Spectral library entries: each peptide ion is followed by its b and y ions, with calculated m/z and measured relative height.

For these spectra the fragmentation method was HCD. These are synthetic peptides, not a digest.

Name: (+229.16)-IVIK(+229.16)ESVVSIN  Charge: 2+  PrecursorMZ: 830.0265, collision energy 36
> 133.061 ... 70 "y1"
> 246.145 ... 40 "y2"
> 343.254 ... 260 "b1"
> 442.323 ... 200 "b2"
> 521.357 ... 270 "b5++"
> 555.407 ... 120 "b3"
> 564.873 ... 799 "b6++"
> 614.407 ... 869 "b7++"
> 663.942 ... 899 "b8++"
> 707.458 ... 999 "b9++"
> 764.000 ... 110 "b10++"
> 912.665 ... 40 "b4"
> 1041.707 ... 70 "b5"
> 1104.646 ... 40 "y8"
> 1128.739 ... 80 "b6"
> 1217.730 ... 40 "y9"
> 1227.808 ... 70 "b7"
> 1316.799 ... 60 "y10"
> 1326.876 ... 40 "b8"
> 1413.908 ... 30 "b9"

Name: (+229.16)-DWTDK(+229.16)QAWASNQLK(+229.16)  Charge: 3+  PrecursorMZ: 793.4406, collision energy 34
> 345.197 ... 756 "b1"
> 376.276 ... 918 "y1"
> 489.360 ... 486 "y2"
> 531.276 ... 162 "b2"
> 552.808 ... 189 "b5++"
> 616.837 ... 729 "b6++"
> 617.418 ... 162 "y3"
> 632.324 ... 81 "b3"
> 652.356 ... 999 "b7++"
> 745.396 ... 675 "b8++"
> 747.351 ... 891 "b4"
> 780.914 ... 513 "b9++"
> 816.485 ... 702 "y10++"
> 818.493 ... 594 "y5"
> 824.430 ... 216 "b10++"
> 873.999 ... 108 "y11++"
> 881.452 ... 189 "b11++"
> 889.530 ... 432 "y6"
> 924.523 ... 108 "y12++"
> 945.481 ... 243 "b12++"
> 1002.023 ... 108 "b13++"
> 1017.562 ... 162 "y13++"
> 1075.610 ... 378 "y7"
> 1104.609 ... 81 "b5"
> 1146.647 ... 135 "y8"
> 1232.668 ... 27 "b6"
> 1274.705 ... 27 "y9"

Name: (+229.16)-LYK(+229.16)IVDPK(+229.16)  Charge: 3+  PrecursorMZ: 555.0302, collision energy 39
> 343.254 ... 100 "b1"
> 376.276 ... 70 "y1"
> 432.291 ... 120 "b3++"
> 473.328 ... 999 "y2"
> 488.833 ... 120 "b4++"
> 506.318 ... 50 "b2"
> 538.368 ... 80 "b5++"
> 579.387 ... 20 "y6++"
> 588.355 ... 50 "y3"
> 595.881 ... 639 "b6++"
> 660.918 ... 40 "y7++"
> 687.424 ... 30 "y4"
> 800.508 ... 10 "y5"
> 863.576 ... 10 "b3"
> 1190.755 ... 30 "b6"

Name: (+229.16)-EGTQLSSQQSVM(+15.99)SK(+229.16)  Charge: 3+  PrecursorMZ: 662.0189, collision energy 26
> 305.675 ... 180 "y3++"
> 355.209 ... 130 "y4++"
> 359.213 ... 20 "b1"
> 376.276 ... 240 "y1"
> 398.725 ... 50 "y5++"
> 462.755 ... 110 "y6++"
> 463.308 ... 529 "y2"
> 526.784 ... 40 "y7++"
> 570.300 ... 50 "y8++"
> 610.343 ... 999 "y3"
> 645.341 ... 390 "b4"
> 670.358 ... 40 "y10++"
> 709.412 ... 330 "y4"
> 758.425 ... 549 "b5"
> 796.444 ... 549 "y5"
> 845.457 ... 480 "b6"
> 924.502 ... 170 "y6"
> 932.489 ... 240 "b7"
> 1052.561 ... 30 "y7"
> 1060.547 ... 290 "b8"
> 1139.593 ... 30 "y8"
> 1188.606 ... 160 "b9"
> 1226.625 ... 20 "y9"
> 1275.638 ... 90 "b10"
> 1374.706 ... 40 "b11"

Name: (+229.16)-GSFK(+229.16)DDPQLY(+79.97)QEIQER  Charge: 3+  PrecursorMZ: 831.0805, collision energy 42
> 175.119 ... 200 "y1"
> 287.192 ... 50 "b1"
> 304.162 ... 40 "y2"
> 374.224 ... 60 "b2"
> 432.220 ... 70 "y3"
> 439.779 ... 40 "b4++"
> 497.292 ... 250 "b5++"
> 521.292 ... 40 "b3"
> 545.304 ... 120 "y4"
> 554.806 ... 999 "b6++"
> 603.332 ... 30 "b7++"
> 667.361 ... 140 "b8++"
> 674.347 ... 30 "y5"
> 723.903 ... 50 "b9++"
> 802.405 ... 40 "y6"
> 845.418 ... 20 "b10++"
> 993.577 ... 10 "b5"
> 1045.435 ... 30 "y7"
> 1108.604 ... 40 "b6"
> 1158.519 ... 40 "y8"
> 1383.630 ... 160 "y10"
> 1498.657 ... 10 "y11"

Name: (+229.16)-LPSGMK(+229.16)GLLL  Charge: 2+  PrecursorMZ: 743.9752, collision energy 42
> 245.186 ... 20 "y2"
> 343.254 ... 999 "b1"
> 358.270 ... 110 "y3"
> 415.292 ... 20 "y4"
> 440.307 ... 30 "b2"
> 527.339 ... 30 "b3"
> 536.833 ... 40 "b6++"
> 565.344 ... 120 "b7++"
> 572.852 ... 20 "y9++"
> 584.361 ... 40 "b4"
> 621.886 ... 90 "b8++"
> 678.428 ... 30 "b9++"
> 715.401 ... 60 "b5"
> 772.549 ... 90 "y5"
> 903.590 ... 20 "y6"
> 960.611 ... 50 "y7"
> 1047.643 ... 50 "y8"
> 1144.696 ... 280 "y9"

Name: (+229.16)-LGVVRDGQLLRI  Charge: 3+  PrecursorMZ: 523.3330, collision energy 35
> 132.102 ... 90 "y1"
> 288.203 ... 150 "y2"
> 343.254 ... 100 "b1"
> 377.760 ... 320 "b5++"
> 400.276 ... 250 "b2"
> 401.287 ... 280 "y3"
> 435.274 ... 460 "b6++"
> 463.785 ... 70 "b7++"
> 499.344 ... 999 "b3"
> 514.371 ... 240 "y4"
> 527.814 ... 769 "b8++"
> 584.356 ... 979 "b9++"
> 584.862 ... 629 "y10++"
> 598.413 ... 280 "b4"
> 613.372 ... 450 "y11++"
> 640.898 ... 689 "b10++"
> 642.430 ... 90 "y5"
> 699.451 ... 470 "y6"
> 814.478 ... 250 "y7"

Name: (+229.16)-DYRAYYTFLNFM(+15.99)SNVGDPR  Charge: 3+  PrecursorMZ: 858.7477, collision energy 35
> 175.119 ... 130 "y1"
> 272.172 ... 999 "y2"
> 345.197 ... 60 "b1"
> 531.266 ... 10 "b6++"
> 581.790 ... 40 "b7++"
> 655.324 ... 60 "b8++"
> 664.362 ... 10 "b3"
> 711.866 ... 70 "b9++"
> 744.363 ... 20 "y7"
> 768.888 ... 160 "b10++"
> 842.422 ... 70 "b11++"
> 898.462 ... 10 "b5"
> 915.940 ... 20 "b12++"
> 1016.477 ... 20 "b14++"
> 1061.525 ... 20 "b6"
> 1152.036 ... 30 "b17++"
> 1162.573 ... 20 "b7"
> 1309.641 ... 30 "b8"
> 1422.725 ... 20 "b9"
> 1536.768 ... 20 "b10"

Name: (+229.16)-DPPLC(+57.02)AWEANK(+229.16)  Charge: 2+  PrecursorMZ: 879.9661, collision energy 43
> 345.197 ... 999 "b1"
> 376.276 ... 220 "y1"
> 442.250 ... 120 "b2"
> 490.319 ... 150 "y2"
> 561.356 ... 230 "y3"
> 652.387 ... 60 "b4"
> 690.398 ... 110 "y4"
> 707.871 ... 10 "y10++"
> 812.417 ... 50 "b5"
> 876.478 ... 80 "y5"
> 883.455 ... 30 "b6"
> 947.515 ... 40 "y6"
> 1069.534 ... 10 "b7"
> 1107.545 ... 20 "y7"
> 1317.682 ... 10 "y9"
> 1414.735 ... 10 "y10"

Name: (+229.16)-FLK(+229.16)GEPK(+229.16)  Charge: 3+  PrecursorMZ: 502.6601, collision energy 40
> 237.168 ... 30 "y2++"
> 376.276 ... 220 "y1"
> 377.239 ... 370 "b1"
> 424.294 ... 100 "b3++"
> 452.805 ... 60 "b4++"
> 473.328 ... 999 "y2"
> 490.323 ... 220 "b2"
> 508.829 ... 190 "y5++"
> 517.326 ... 350 "b5++"
> 565.371 ... 230 "y6++"
> 602.371 ... 60 "y3"
> 659.393 ... 320 "y4"
> 847.581 ... 60 "b3"
> 904.602 ... 20 "b4"
> 1033.645 ... 90 "b5"

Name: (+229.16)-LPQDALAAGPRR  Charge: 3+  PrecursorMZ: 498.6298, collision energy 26
> 175.119 ... 190 "y1"
> 214.640 ... 30 "y3++"
> 243.151 ... 50 "y4++"
> 278.669 ... 50 "y5++"
> 314.188 ... 80 "y6++"
> 343.254 ... 210 "b1"
> 370.730 ... 60 "y7++"
> 406.248 ... 999 "y8++"
> 428.273 ... 50 "y3"
> 485.294 ... 130 "y4"
> 556.331 ... 100 "y5"
> 576.318 ... 529 "y11++"
> 627.369 ... 110 "y6"
> 660.385 ... 230 "b11++"
> 683.393 ... 609 "b4"
> 740.453 ... 20 "y7"
> 754.430 ... 340 "b5"
> 938.551 ... 30 "b7"
> 1009.588 ... 20 "b8"

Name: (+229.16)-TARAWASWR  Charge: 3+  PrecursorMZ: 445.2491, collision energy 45
> 175.119 ... 999 "y1"
> 279.682 ... 200 "b3++"
> 315.200 ... 30 "b4++"
> 331.218 ... 390 "b1"
> 361.198 ... 110 "y2"
> 402.255 ... 260 "b2"
> 408.240 ... 80 "b5++"
> 443.758 ... 30 "b6++"
> 448.230 ... 190 "y3"
> 502.265 ... 70 "y8++"
> 519.267 ... 410 "y4"
> 705.347 ... 160 "y5"
> 776.384 ... 160 "y6"

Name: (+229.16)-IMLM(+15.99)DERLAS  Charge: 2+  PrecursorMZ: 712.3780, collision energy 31
> 177.087 ... 20 "y2"
> 343.254 ... 220 "b1"
> 446.272 ... 90 "y4"
> 474.295 ... 120 "b2"
> 567.796 ... 90 "b7++"
> 575.315 ... 999 "y5"
> 587.379 ... 80 "b3"
> 624.338 ... 30 "b8++"
> 659.857 ... 150 "b9++"
> 690.342 ... 30 "y6"
> 734.414 ... 40 "b4"
> 837.377 ... 10 "y7"
> 849.441 ... 310 "b5"
> 950.461 ... 30 "y8"
> 978.484 ... 30 "b6"
> 1081.502 ... 70 "y9"

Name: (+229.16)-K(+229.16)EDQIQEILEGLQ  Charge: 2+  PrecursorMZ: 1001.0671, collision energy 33
> 147.076 ... 220 "y1"
> 260.160 ... 80 "y2"
> 317.182 ... 40 "y3"
> 446.225 ... 50 "y4"
> 559.309 ... 60 "y5"
> 600.853 ... 190 "b6++"
> 665.374 ... 999 "b7++"
> 672.393 ... 10 "y6"
> 716.471 ... 20 "b2"
> 721.916 ... 899 "b8++"
> 778.458 ... 440 "b9++"
> 831.498 ... 150 "b3"
> 842.980 ... 370 "b10++"
> 871.490 ... 450 "b11++"
> 928.032 ... 70 "b12++"
> 959.556 ... 50 "b4"
> 1072.640 ... 60 "b5"
> 1200.699 ... 50 "b6"
> 1329.741 ... 80 "b7"
> 1442.826 ... 60 "b8"
> 1555.910 ... 30 "b9"
> 1684.952 ... 10 "b10"